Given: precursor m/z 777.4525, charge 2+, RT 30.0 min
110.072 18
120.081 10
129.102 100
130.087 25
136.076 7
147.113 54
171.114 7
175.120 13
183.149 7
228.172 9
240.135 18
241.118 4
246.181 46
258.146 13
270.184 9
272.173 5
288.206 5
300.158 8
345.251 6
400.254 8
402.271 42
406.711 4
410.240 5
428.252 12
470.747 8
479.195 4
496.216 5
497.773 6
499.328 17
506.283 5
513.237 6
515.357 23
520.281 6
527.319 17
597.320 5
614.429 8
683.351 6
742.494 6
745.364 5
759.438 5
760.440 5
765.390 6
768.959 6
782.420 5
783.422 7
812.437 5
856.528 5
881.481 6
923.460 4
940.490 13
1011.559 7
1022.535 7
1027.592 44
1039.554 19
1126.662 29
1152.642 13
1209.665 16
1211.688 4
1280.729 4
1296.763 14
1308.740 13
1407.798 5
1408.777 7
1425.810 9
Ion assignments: y1 at 147.11, y2 at 246.18, y3 at 345.25, y4 at 402.27, y5 at 515.36, y6 at 614.43, y7 at 742.49, y8 at 856.53, y10 at 1027.59, y11 at 1126.66, y13 at 1296.76, y14 at 1425.81, b2 at 258.15, b4 at 428.25, b5 at 527.32, b8 at 812.44, b9 at 940.49, b9^2 at 470.75, b10 at 1039.55, b10^2 at 520.28, b11 at 1152.64, b12 at 1209.67, b13 at 1308.74, b14 at 1407.80, y1-H2O at 129.10, y1-NH3 at 130.09, y2-H2O at 228.17, y14-NH3 at 1408.78, b2-H2O at 240.14, b2-NH3 at 241.12, b4-H2O at 410.24, b9-NH3 at 923.46, b10-NH3 at 1022.54, a4 at 400.25, a5 at 499.33, a10 at 1011.56, a13 at 1280.73, GL internal at 171.11, GLV internal at 270.18, EGL internal at 300.16
Proposed peptide: KEGLVGNNQVIGVVK
How sure: near certain
Competing matches: none found
Modifications: none
Precursor error: -2.1 ppm
Intensity explained: 81%
Bonds covered: 12 of 14

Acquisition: The digesting enzyme was trypsin. Acquired with HCD fragmentation.